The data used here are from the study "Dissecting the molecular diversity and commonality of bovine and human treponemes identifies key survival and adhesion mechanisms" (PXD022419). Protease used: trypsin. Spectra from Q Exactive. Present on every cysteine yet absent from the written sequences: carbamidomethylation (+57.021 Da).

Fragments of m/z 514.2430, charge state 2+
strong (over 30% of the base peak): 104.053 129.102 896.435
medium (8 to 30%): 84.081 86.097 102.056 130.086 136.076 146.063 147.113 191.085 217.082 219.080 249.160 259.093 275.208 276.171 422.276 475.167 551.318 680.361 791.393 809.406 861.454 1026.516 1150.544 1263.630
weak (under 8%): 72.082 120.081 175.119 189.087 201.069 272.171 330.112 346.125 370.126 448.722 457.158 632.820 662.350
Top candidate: MSEEEFKK (0.99)
Modified residues: none
Elemental formula: C44H70N10O16S
Precursor error: +2.2 ppm
Share of listed intensity explained: 76%
Measured neutral mass: 1026.471 Da
Peaks accounted for:
y1 147.113
y2 275.208
y3 422.276
y4 551.318
y5 680.361
y6 809.406
y7 896.435
y7 2+ 448.722
b2 219.080
y1-H2O 129.102
y1-NH3 130.086
y5-H2O 662.350
y6-H2O 791.393
b2-H2O 201.069
b3-H2O 330.112
a2 191.085
internal SE-CO 189.087
internal SE 217.082
internal EE 259.093
internal FK 276.171
internal SEE 346.125
internal SEEE 475.167
imm. K-NH3 84.081
imm. E 102.056
imm. M 104.053
imm. F 120.081